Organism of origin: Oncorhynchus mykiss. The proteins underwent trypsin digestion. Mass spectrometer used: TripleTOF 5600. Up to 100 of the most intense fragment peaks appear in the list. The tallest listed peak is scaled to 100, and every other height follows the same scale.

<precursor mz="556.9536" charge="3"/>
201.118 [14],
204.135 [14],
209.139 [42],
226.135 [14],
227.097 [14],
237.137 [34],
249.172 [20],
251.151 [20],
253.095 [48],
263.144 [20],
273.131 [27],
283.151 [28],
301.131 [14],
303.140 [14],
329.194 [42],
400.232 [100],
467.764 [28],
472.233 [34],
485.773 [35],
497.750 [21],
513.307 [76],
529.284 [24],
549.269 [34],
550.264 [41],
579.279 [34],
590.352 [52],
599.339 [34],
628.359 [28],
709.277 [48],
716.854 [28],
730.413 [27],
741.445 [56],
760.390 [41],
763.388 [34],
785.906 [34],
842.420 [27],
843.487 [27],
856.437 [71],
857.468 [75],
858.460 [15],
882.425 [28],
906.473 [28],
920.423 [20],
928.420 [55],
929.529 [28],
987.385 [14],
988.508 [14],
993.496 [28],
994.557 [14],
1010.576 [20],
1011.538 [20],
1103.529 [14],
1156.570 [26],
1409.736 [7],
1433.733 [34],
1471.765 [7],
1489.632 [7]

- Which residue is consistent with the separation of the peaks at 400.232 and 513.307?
  The spacing comes out at 113.075. That corresponds to leucine or isoleucine (L/I), residue mass 113.084.

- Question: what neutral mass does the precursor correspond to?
  1667.839 Da, where the mass equals 3 times (m/z − 1.00728).

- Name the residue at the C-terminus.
  Arginine [R].

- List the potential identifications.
  HVYIYHDLDLPGAR
Estimated probability: 99%

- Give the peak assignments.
  209.139: a2; 237.137: b2; 400.232: y4; 513.307: y5; 716.854: y12^2; 856.437: y8; 928.420: b7; 993.496: y9; 1156.570: y10

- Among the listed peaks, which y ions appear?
  y4, y5, y8, y9, y10 and y12.

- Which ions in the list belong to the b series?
  b2 and b7.

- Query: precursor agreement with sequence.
  The calculated m/z equals 556.9546; accordingly, the error equals -1.8 ppm.

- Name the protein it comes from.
  DNA helicase (A0A8C7UHC0), residues 98 to 111; the same sequence is also encoded elsewhere (other genes: 3).